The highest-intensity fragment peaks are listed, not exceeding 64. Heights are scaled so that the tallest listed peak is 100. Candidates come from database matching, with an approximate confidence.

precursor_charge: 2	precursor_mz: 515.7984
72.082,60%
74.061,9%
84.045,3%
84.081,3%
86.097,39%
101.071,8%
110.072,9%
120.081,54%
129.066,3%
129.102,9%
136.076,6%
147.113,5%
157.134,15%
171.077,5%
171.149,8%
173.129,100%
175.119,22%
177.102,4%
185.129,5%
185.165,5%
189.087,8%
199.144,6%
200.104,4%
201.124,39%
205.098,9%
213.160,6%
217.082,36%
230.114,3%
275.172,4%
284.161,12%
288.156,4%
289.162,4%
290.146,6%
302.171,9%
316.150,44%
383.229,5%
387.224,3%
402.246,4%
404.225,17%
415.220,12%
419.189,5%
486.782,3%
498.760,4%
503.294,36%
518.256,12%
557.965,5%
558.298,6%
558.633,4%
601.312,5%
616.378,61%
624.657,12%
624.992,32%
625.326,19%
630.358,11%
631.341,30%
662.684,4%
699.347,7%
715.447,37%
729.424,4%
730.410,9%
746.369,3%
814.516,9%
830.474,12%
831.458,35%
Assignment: TDVVIVSAAR, very high, 99%
PTMs: none; Error: +0.4 ppm; Explained intensity: 44%; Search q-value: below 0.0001; Protein: Acetyl-CoA acetyltransferase (phaA, P14611); Position in protein: 2-11; Species: Cupriavidus necator; Neutral mass: 1029.582 Da; Residues the ladder does not order: T1-D2, S7-A9
Assigned peaks: {"175.119": "y1 +R", "404.225": "y4 +SAA", "503.294": "y5 +V", "616.378": "y6 +I", "715.447": "y7 +V", "814.516": "y8 +V", "217.082": "b2 +TD", "316.150": "b3 +V", "415.220": "b4 +V", "74.061": "a1", "189.087": "a2", "288.156": "a3", "387.224": "a4", "171.149": "VV-CO internal", "185.165": "VI-CO internal", "199.144": "VV internal", "213.160": "VI internal", "230.114": "SAA internal", "72.082": "imm V", "86.097": "imm L/I"}

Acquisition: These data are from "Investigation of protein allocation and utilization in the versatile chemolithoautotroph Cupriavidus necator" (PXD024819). Organism: Cupriavidus necator H16. Experimental condition: strain: H16 (DSM 428); genome: GCA_000009285.2; material: whole cells; setting: chemostat steady state; medium: minimal medium, ammonium limitation (fructose carbon source); dilution rate: 0.20 per hour. Protease for the digest: trypsin. Setup: Q Exactive HF, HCD.